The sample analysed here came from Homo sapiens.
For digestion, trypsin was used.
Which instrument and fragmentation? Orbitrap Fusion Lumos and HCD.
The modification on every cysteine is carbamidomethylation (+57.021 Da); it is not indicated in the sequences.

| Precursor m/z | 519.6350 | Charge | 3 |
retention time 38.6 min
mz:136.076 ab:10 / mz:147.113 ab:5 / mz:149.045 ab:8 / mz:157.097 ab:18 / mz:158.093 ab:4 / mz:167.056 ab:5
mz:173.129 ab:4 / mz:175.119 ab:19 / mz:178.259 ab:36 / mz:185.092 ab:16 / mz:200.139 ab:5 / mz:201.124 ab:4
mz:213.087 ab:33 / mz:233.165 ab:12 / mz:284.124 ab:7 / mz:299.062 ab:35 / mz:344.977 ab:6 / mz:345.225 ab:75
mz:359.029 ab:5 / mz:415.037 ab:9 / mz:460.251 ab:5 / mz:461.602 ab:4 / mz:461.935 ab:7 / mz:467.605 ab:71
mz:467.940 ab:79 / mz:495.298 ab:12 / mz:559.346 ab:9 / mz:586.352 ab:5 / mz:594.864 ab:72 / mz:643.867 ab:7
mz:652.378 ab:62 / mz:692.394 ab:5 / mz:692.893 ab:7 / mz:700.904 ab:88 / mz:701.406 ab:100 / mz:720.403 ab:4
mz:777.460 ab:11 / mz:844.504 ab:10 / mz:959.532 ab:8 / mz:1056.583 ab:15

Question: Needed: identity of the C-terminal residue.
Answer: Arginine, R.

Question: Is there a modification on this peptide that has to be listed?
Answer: No reportable modification.

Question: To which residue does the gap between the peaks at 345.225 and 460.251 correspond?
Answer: The peaks are 115.026 apart, matching aspartate (D) with residue mass 115.027.

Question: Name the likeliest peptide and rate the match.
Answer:
#1 GVPDAKIRIFDLGR, 99%

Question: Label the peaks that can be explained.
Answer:
  157.097 b2
  158.093 y1-NH3
  175.119 y1
  185.092 internal PD-CO
  200.139 internal AK
  213.087 internal PD
  284.124 internal PDA
  345.225 y3
  460.251 y4
  467.605 y12+++
  467.940 y12+++ M+1
  495.298 y8++
  559.346 y9++
  586.352 y10-NH3++
  594.864 y10++
  643.867 y11-NH3++
  652.378 y11++
  692.394 y12-NH3++
  692.893 y12-NH3++ M+1
  700.904 y12++
  701.406 y12++ M+1
  720.403 y6